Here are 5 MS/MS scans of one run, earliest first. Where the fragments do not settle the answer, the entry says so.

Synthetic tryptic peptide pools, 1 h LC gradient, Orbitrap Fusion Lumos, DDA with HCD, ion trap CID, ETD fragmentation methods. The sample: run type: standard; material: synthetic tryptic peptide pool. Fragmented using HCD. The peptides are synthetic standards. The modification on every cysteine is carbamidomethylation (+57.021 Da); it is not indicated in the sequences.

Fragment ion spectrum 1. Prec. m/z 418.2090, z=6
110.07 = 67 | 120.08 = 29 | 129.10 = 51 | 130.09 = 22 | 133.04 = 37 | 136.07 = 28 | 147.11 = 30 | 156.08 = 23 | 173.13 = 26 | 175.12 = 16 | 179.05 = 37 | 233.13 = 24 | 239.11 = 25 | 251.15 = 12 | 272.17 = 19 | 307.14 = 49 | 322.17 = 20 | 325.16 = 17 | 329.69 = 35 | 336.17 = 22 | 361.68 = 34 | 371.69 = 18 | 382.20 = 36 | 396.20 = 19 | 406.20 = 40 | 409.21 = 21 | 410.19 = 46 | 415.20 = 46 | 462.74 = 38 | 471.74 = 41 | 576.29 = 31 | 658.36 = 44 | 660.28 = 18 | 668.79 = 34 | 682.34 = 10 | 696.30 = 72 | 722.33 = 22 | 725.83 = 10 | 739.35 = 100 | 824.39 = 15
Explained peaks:
m/z 110.07: imm. H
m/z 129.10: y1-H2O
m/z 130.09: y1-NH3
m/z 133.04: imm. C(cam)
m/z 136.07: imm. Y
m/z 147.11: y1
m/z 307.14: y2
m/z 336.17: internal PTH
m/z 409.21: internal HASL
m/z 462.74: b9-H2O++
m/z 471.74: b9++
m/z 660.28: y10-NH3++
m/z 668.79: y10++
m/z 696.30: y5
m/z 824.39: y6
Top hit: LPTHTPHASLICNTHKPYECK
Assignment confidence: high
Mods: only the fixed ones | Monoisotopic mass: 2503.2100 Da | Intensity explained: 42% | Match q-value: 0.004 | Residues the ladder does not order: L1-S9, C12-H15, P17-E19

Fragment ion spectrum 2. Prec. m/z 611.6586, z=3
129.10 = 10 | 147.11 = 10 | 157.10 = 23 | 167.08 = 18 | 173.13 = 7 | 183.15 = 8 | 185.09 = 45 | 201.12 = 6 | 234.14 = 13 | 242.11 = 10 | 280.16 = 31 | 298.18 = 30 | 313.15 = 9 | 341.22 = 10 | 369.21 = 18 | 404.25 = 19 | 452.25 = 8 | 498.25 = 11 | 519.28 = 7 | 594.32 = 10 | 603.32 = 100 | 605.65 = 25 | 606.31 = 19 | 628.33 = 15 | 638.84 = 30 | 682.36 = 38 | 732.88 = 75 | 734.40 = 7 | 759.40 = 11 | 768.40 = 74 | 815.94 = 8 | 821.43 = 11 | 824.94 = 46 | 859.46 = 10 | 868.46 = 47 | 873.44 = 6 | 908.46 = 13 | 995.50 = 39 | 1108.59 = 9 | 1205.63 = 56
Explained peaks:
m/z 129.10: y1-H2O
m/z 147.11: y1
m/z 682.36: y12++
m/z 732.88: y13++
m/z 759.40: y14-H2O++
m/z 768.40: y14++
m/z 815.94: y15-H2O++
m/z 821.43: y7-NH3
m/z 824.94: y15++
Top hit: ALLATFGSSFLISACFK
Assignment confidence: moderate

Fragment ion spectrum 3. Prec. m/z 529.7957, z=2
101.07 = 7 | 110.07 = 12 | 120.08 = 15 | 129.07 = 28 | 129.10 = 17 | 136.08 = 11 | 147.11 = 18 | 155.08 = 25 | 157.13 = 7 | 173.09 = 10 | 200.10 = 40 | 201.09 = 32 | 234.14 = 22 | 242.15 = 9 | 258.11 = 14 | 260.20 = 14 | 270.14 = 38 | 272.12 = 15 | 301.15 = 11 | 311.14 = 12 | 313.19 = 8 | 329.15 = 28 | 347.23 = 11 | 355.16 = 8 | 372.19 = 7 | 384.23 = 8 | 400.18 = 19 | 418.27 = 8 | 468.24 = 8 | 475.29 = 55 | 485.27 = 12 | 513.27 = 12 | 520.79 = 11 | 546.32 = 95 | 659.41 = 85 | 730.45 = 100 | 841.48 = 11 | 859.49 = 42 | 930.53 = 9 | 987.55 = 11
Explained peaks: none made
Top hit: none found

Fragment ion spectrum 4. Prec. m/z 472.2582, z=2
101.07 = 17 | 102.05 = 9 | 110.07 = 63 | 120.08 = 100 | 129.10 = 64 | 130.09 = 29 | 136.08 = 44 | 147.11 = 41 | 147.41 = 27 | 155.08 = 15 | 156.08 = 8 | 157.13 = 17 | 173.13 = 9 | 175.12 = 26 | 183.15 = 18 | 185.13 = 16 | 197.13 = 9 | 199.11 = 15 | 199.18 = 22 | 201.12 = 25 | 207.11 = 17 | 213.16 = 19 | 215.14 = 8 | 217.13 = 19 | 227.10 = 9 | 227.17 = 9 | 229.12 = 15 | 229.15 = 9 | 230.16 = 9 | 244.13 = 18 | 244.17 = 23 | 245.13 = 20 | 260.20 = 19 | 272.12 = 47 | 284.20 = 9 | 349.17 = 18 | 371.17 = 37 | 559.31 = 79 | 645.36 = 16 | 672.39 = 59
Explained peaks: none made
Top hit: unassigned

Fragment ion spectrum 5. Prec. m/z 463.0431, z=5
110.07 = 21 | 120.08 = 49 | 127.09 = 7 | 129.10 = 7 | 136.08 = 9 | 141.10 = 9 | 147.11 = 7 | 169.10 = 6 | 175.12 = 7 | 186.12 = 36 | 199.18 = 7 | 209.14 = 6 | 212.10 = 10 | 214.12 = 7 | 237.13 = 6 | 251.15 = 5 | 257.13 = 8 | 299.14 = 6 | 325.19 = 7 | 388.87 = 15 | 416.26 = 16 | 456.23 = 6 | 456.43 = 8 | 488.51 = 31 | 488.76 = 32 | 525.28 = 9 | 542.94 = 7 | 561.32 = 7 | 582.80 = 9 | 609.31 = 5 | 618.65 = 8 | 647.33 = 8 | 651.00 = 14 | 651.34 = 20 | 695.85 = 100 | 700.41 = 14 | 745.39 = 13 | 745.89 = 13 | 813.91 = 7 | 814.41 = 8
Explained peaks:
m/z 110.07: imm. H
m/z 120.08: imm. F
m/z 175.12: y1
m/z 186.12: a2
m/z 209.14: internal HV-CO
m/z 212.10: internal PN
m/z 214.12: b2
m/z 237.13: internal HV
m/z 251.15: internal LH
m/z 325.19: internal PNL
m/z 388.87: y10+++
m/z 416.26: y4
m/z 525.28: y9++
m/z 542.94: y14+++
m/z 561.32: internal PNLHV
m/z 582.80: y10++
m/z 618.65: y16+++
m/z 647.33: y11++
m/z 651.00: y17+++
m/z 651.34: y17+++ iso1
m/z 695.85: y12++
m/z 745.39: y13++
m/z 745.89: y13++ iso1
m/z 813.91: y14++
m/z 814.41: y14++ iso1
Top hit: NVFPNLHVPEDRPGWHGAIR
Assignment confidence: very high
Mods: none | Monoisotopic mass: 2310.1770 Da | Intensity explained: 72% | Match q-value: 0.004 | Residues the ladder does not order: N1-V2, N5-L6, R12-H16, G17-I19